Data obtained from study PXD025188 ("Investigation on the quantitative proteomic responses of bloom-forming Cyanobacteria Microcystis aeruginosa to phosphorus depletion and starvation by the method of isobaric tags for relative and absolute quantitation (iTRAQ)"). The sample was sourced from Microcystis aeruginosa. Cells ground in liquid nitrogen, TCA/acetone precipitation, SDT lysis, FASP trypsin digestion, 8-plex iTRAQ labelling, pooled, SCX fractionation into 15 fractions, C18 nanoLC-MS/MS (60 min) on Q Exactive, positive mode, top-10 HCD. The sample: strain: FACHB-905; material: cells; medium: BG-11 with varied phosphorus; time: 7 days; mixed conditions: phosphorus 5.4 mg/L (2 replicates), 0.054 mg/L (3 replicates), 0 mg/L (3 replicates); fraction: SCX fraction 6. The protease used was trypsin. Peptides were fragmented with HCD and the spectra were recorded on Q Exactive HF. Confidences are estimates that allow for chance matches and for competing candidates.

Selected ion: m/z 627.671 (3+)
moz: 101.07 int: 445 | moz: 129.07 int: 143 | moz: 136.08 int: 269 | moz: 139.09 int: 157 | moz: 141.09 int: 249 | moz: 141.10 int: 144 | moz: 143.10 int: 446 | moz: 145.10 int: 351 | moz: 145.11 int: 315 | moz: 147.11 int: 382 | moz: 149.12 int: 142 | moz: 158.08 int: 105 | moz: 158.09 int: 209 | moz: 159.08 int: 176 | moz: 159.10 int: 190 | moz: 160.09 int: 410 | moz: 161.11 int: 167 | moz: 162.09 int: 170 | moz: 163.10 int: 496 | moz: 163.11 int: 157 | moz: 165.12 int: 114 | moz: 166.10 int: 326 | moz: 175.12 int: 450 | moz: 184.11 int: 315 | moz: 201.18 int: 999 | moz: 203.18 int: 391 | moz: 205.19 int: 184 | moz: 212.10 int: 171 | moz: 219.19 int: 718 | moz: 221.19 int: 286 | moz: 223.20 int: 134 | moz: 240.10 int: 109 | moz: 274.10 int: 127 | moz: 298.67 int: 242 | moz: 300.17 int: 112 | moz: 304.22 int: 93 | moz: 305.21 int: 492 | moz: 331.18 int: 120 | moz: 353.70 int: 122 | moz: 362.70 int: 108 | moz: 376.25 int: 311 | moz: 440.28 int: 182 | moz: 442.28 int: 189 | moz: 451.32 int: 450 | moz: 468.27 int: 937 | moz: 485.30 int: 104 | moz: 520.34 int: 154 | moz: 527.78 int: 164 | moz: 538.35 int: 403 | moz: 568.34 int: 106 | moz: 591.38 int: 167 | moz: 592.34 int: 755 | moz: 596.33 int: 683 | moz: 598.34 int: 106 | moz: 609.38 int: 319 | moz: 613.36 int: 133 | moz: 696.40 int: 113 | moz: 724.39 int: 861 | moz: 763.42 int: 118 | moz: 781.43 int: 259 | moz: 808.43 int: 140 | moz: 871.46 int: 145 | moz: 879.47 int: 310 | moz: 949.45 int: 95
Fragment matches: y1 (451.32), y2 (538.35), y3 (609.38), y5 (781.43), b1 (468.27), b2 (596.33), b3 (724.39), b4 (871.46), y2-H2O (520.34), y3-H2O (591.38), y4-H2O++ (353.70), y5-H2O (763.42), a1 (440.28), a2 (568.34), a3 (696.40), int N[+0.9840]AS (274.10), Q immonium (101.07), Y immonium (136.08), tag ion (305.21)
Candidate: [+304.2054]-YQQFGTAGN[+0.9840]ASK[+304.2054]
Assignment confidence: 90%
Also possible: [+304.2054]-YQQFGTAGNASK[+304.2054] as its M+1 isotope, probability 5%
The 1 Da shift has two readings: isotope or deamidation.
PTMs: an iTRAQ 8-plex tag on the N-terminus, deamidation on N9 and an iTRAQ 8-plex tag on K12
Chemical formula: C69[13C]14H129N21[15N]2O26
Monoisotopic mass: 1879.9890 Da
Protein match: Fructose-1,6-bisphosphate aldolase (fbaA, B0JLP5)
Location: 320-331
Neutral mass: 1879.991 Da